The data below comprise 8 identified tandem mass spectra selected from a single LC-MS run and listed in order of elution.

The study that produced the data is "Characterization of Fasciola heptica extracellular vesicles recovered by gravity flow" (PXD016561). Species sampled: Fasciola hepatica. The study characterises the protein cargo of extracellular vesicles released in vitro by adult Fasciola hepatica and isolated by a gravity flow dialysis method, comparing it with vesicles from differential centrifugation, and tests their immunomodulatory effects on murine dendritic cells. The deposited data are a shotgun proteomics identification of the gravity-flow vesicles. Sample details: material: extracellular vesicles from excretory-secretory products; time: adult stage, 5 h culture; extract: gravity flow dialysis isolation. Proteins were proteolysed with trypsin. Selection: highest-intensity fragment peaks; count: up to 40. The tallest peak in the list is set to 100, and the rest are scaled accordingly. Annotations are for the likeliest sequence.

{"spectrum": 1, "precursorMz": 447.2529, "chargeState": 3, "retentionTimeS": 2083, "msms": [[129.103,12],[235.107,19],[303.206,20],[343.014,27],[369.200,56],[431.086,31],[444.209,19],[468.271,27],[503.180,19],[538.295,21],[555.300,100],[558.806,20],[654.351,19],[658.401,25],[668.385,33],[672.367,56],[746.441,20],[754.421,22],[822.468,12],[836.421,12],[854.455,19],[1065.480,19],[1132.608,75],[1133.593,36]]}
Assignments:
369.20	y3
468.27	y4
555.30	y5
668.39	y6
672.37	b6
Matches:
#1 AREITTISVGHR (strong)

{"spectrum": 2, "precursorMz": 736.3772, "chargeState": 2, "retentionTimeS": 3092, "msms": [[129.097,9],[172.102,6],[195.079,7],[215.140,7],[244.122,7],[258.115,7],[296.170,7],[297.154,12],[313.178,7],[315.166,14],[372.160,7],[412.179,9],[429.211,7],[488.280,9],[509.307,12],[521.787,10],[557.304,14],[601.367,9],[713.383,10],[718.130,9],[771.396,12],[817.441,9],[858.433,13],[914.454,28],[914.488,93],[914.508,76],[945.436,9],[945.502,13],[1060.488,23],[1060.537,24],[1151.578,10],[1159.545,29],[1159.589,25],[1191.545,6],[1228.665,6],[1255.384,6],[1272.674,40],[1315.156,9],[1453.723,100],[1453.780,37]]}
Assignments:
509.31	y4
771.40	y6
858.43	y7
1060.49	y9
1159.55	y10
945.44	b9-H2O
Matches:
#1 QAIVDSSFDAYKK (strong)

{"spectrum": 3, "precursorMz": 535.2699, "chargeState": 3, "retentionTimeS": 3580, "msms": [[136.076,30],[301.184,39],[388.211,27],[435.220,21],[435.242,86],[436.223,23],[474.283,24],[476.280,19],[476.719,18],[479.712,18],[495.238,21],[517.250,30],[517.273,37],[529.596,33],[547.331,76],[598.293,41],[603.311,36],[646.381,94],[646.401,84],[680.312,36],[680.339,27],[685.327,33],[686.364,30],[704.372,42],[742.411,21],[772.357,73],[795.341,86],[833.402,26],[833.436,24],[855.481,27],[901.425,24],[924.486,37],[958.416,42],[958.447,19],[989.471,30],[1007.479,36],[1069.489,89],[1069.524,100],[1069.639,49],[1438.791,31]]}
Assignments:
301.18	y3
680.31	y6
795.34	y7
958.42	y8
479.71	y8++
476.28	b4
547.33	b5
646.40	b6
924.49	b8
1069.52	b9-H2O
529.60	p-NH3+++
136.08	Y immonium
Matches:
#1 KALYAVYDYESPGK (strong)

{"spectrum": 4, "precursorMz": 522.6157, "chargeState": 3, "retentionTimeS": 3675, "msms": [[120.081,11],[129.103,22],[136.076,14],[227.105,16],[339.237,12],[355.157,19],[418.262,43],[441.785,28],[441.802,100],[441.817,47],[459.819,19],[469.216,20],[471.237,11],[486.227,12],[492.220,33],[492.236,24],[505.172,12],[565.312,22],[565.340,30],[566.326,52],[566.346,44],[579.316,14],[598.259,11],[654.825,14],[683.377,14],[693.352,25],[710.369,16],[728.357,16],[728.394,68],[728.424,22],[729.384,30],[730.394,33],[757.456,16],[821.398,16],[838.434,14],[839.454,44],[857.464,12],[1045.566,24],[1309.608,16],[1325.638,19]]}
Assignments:
418.26	y4
728.39	y6
339.24	b3
710.37	b6
838.43	b7
129.10	y1-H2O
579.32	b5-NH3
693.35	b6-NH3
821.40	b7-NH3
355.16	internal PEQ
120.08	F immonium
136.08	Y immonium
Matches:
#1 KLPEQNQYFASIK (strong)

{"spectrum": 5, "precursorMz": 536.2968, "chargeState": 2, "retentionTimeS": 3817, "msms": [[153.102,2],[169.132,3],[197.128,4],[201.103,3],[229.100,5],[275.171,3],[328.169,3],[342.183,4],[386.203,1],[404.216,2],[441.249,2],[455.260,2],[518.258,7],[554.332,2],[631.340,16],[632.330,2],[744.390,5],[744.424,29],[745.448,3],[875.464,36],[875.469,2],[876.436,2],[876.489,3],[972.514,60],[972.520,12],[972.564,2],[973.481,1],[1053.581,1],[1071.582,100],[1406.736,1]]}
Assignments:
275.17	y3
404.22	y4
518.26	y5
631.34	y6
744.42	y7
875.46	y8
972.52	y9
197.13	b2
328.17	b3
441.25	b4
554.33	b5
386.20	y4-H2O
169.13	a2
1071.58	p
342.18	internal PML
Matches:
#1 VPMLLNEGAK (very strong)

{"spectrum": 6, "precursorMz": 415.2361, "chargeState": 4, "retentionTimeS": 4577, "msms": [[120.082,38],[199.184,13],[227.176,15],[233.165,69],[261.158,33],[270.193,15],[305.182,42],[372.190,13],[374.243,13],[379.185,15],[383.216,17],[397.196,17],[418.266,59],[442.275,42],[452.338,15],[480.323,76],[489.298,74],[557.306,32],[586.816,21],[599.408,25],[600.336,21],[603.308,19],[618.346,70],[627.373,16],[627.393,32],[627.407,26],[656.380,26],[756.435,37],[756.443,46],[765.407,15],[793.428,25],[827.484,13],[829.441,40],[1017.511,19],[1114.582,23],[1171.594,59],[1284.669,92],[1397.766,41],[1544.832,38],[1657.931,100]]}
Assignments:
442.28	y4
557.31	y5
656.38	y6
793.43	y7
1017.51	y9
1114.58	y10
372.19	y10+++
1171.59	y11
1284.67	y12
1397.77	y13
1544.83	y14
261.16	b2
374.24	b3
233.17	a2
227.18	internal IL
120.08	F immonium
Matches:
#1 IFILGPSHHVDIGPR (very strong)

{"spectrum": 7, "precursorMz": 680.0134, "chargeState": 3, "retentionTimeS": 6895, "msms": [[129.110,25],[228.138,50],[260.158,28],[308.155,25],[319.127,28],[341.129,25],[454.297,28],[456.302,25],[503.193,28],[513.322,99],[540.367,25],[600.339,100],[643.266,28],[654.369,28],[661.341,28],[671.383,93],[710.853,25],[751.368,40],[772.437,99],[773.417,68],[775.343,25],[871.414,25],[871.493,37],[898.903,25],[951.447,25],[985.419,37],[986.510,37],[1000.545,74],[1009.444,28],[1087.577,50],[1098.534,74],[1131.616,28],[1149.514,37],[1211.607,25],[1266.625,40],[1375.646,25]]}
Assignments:
513.32	y5
600.34	y6
671.38	y7
772.44	y8
871.49	y9
986.51	y10
1087.58	y11
228.14	b2
951.45	b8
1266.63	b11
654.37	y7-NH3
1149.51	b10-H2O
Matches:
#1 VQFDNFSLTDVTASGIAPR (strong)

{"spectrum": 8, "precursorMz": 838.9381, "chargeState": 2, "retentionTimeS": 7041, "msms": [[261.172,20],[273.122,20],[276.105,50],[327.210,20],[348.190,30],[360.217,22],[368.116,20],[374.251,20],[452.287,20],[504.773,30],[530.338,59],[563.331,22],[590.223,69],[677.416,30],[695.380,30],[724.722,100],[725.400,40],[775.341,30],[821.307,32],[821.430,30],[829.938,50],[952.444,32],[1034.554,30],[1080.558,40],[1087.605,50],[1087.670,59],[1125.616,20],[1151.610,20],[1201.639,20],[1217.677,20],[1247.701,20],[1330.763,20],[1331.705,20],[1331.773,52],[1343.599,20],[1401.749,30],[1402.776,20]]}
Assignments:
374.25	y3
530.34	y5
677.42	y6
1087.67	y10
1330.76	y12
276.11	b2
590.22	b5
829.94	p-H2O++
327.21	internal VLN
Matches:
#1 M[+15.9949]QANEPLSLFGVLNK (strong)